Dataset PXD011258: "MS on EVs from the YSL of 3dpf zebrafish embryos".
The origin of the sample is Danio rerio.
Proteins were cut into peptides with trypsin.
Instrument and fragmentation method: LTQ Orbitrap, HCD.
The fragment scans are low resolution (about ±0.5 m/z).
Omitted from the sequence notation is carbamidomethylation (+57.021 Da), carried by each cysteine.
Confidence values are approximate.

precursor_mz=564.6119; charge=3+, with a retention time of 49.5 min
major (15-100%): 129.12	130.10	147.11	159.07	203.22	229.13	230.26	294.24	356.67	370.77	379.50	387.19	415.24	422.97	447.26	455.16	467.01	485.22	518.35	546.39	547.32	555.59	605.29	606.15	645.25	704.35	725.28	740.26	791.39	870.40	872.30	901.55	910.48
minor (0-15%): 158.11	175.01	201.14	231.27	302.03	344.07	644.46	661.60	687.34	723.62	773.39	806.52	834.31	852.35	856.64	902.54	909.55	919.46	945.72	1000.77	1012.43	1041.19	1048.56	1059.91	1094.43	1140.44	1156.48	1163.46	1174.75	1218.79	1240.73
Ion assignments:
ion	m/z
y1-17	158.11
y1	175.01
b2-18	229.13
y8-18(2+) or b7(2+)	387.19
y4	447.26
y5	518.35
b5	546.39
y6	605.29
y6+i	606.15
b6	645.25
y7-17	687.34
y7	704.35
y14(2+)	723.62
b7	773.39
y8	791.39
b8	901.55
b8+i	902.54
y9	919.46
b11-18	1156.48
b11	1174.75
Best match: M[Oxidation]VPMAVQQSVSAANSR - low, 55%; else MVPM[Oxidation]AVQQSVSAANSR - low, 45%
Positional isomers that this scan does not fully resolve.
Protein: Programmed cell death 6-interacting protein (pdcd6ip, A0A8M2B6D5)
Position in protein: 360-375
Species: Danio rerio